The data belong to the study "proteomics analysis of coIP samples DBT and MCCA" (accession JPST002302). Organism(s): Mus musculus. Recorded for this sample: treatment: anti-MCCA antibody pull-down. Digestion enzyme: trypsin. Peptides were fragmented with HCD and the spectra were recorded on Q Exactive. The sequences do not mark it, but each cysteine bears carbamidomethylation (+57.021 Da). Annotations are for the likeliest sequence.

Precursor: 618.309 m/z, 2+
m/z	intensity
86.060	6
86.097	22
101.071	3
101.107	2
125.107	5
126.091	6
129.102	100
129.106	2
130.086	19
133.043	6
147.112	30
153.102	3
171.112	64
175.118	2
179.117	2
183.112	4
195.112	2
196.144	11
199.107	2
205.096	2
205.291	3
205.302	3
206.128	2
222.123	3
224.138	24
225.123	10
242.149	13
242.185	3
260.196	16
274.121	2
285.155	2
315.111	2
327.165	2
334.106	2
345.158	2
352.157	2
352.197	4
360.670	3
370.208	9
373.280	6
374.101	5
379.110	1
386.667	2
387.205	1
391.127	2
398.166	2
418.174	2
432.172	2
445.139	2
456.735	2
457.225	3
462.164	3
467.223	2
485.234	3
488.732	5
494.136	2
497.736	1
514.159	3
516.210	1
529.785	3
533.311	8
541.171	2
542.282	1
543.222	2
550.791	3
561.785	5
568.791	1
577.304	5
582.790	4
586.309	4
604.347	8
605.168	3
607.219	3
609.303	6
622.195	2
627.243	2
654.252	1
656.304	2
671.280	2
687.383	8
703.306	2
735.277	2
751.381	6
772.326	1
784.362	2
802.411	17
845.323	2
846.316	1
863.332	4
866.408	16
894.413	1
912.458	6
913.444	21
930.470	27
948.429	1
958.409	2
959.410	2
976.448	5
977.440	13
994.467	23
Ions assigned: 147.11 -> y1 +K, 260.20 -> y2 +L, 373.28 -> y3 +L, 533.31 -> y4 +C, 604.35 -> y5 +A, 751.38 -> y6 +M[+15.9949], 866.41 -> y7 +D, 994.47 -> y8 +Q, 497.74 -> y8++, 561.79 -> y9++ +K, 242.15 -> b2 +[+42.0106]-AK, 370.21 -> b3 +Q, 485.23 -> b4 +D, 703.31 -> b6 +M[+15.9949]A, 352.16 -> b6++, 863.33 -> b7 +C, 432.17 -> b7++, 129.10 -> y1-H2O, 130.09 -> y1-NH3, 242.19 -> y2-H2O, 687.38 -> y6-CH4SO, 802.41 -> y7-CH4SO, 930.47 -> y8-CH4SO, 976.45 -> y8-H2O, 977.44 -> y8-NH3, 488.73 -> y8-H2O++, 529.79 -> y9-CH4SO++, 224.14 -> b2-H2O, 225.12 -> b2-NH3, 352.20 -> b3-H2O, 467.22 -> b4-H2O, 845.32 -> b7-H2O, 846.32 -> b7-NH3, 958.41 -> b8-H2O, 86.06 -> a1, 586.31 -> parent-CH4SO++, 609.30 -> parent-H2O++, 274.12 -> internal CL, 334.11 -> internal DM[+15.9949]A, 345.16 -> internal ACL, 379.11 -> internal M[+15.9949]AC, 387.21 -> internal CLL, 391.13 -> internal QDM[+15.9949], 462.16 -> internal QDM[+15.9949]A, 494.14 -> internal DM[+15.9949]AC, 86.10 -> imm L/I, 101.07 -> imm Q, 101.11 -> imm K, 133.04 -> imm C(cam), 959.41 -> b8-H2O M+1
Interpretation: [+42.0106]-AKQDM[+15.9949]ACLLK, 85%
Mods: acetylation on the N-terminus and oxidation on M5
Molecular formula: C51H90N14O17S2
Calculated monoisotopic mass: 1234.6050 Da
Explained intensity: 69%
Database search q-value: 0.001
Measured neutral mass: 1234.603 Da
Order taken from the database: none